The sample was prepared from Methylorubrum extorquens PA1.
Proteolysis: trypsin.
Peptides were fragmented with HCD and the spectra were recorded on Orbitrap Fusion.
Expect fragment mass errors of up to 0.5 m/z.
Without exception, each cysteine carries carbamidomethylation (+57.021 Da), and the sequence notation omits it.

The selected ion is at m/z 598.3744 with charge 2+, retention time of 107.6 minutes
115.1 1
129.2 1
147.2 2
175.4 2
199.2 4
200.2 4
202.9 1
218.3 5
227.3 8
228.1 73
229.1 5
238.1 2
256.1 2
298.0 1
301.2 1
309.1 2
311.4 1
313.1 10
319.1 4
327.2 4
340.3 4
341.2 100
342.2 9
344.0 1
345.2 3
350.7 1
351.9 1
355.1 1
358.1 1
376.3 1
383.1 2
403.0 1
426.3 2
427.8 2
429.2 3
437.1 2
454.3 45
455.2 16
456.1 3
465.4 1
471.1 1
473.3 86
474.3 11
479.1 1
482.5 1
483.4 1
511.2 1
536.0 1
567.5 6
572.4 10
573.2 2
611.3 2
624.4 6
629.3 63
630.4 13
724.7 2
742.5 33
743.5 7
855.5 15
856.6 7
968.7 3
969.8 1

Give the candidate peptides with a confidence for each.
{"(carb)-ALLLLGVPGTAK": 0.90}

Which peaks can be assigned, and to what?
{"y1": 147.2, "y2": 218.3, "b2": 228.1, "a3": 313.1, "y3": 319.1, "b3": 341.2, "b4": 454.3, "b4 13C": 455.2, "y5": 473.3, "y5 13C": 474.3, "b5": 567.5, "y6": 572.4, "b6": 624.4, "y7": 629.3, "y7 13C": 630.4, "y8": 742.5, "y8 13C": 743.5, "y9": 855.5, "y9 13C": 856.6, "y10": 968.7, "y10 13C": 969.8}

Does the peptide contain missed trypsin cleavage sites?
No.

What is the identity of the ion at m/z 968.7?
The peak at m/z 968.7 is assigned to y10, which represents the last 10 residues (LLLGVPGTAK), charge 1+.

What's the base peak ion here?
The m/z 341.2 peak is b3, meaning the first 3 residues (ALL), charge 1+.